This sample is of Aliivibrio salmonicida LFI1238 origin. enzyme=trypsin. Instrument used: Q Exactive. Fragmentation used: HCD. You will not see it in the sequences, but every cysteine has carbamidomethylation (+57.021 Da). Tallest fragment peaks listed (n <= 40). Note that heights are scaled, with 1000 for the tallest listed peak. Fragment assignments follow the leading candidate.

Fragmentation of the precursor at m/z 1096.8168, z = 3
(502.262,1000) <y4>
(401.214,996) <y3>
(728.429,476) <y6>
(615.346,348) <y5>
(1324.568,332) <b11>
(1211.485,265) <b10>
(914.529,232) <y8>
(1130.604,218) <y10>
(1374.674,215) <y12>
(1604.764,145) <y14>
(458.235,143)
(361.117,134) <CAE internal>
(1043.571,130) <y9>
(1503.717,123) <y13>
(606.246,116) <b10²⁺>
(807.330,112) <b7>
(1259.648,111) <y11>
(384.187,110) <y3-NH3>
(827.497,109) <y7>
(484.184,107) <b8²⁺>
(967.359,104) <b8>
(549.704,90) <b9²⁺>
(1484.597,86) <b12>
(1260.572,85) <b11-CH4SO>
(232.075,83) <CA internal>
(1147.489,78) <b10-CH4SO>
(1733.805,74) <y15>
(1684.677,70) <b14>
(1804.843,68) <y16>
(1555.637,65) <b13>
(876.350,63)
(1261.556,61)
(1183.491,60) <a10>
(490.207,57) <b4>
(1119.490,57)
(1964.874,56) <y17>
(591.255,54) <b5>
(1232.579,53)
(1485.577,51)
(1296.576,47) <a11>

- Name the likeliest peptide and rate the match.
  - M[Oxidation]RGETSECMLLCAETEDESESVLLTPER - very high, 99%

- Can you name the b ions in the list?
  b4, b5, b7, b8, b9, b10, b11, b12, b13 and b14.

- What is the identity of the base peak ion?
  The peak at m/z 502.262 is y4: the last 4 residues (TPER), charge 1+.